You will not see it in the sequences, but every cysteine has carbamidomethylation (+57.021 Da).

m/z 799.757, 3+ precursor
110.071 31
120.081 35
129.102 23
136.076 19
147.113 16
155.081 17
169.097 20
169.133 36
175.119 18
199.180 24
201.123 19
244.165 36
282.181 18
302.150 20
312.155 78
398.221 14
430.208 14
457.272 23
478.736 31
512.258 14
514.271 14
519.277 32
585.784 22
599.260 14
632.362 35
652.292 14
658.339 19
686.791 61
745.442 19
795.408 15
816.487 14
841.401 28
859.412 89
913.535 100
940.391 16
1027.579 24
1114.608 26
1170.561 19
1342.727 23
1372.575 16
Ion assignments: 110.071: Imm-H; 120.081: Imm-F; 129.102: y1-H2O+; 147.113: y1+; 169.097: internal PA; 201.123: internal LS; 244.165: y2+; 282.181: internal PAI; 312.155: internal PVD; 398.221: b3+; 430.208: b7++; 457.272: y9++; 478.736: b8++; 519.277: y5+; 585.784: b10++; 632.362: y6+; 658.339: b5+; 745.442: y7+; 816.487: y8+; 841.401: b7-H2O+; 859.412: b7+; 913.535: y9+; 1027.579: y10+; 1114.608: y11+; 1170.561: b10+; 1342.727: y13+
Sequences that fit:
- FLHM(+15.99)LSNPVDLSNPAIISSTPK	0.99
PTMs: oxidation on M4; Formula: C107H173N27O33S; Monoisotopic mass: 2396.2410 Da; Intensity explained: 73%; Backbone bonds with an ion: 15 of 21; Source protein: Ral GTPase-activating protein subunit beta (RALGAPB, Q86X10); Observed mass: 2396.249 Da; Order taken from the database: F1-H3, M4-L5, S6-N7, S18-T20

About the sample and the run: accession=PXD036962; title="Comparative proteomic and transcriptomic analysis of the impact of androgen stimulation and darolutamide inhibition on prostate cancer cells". This sample is of Homo sapiens origin. Recorded for this sample: strain: VCaP; material: prostate cancer cell line. Cleavage enzyme: trypsin. Run on Q Exactive Plus, fragmented with HCD.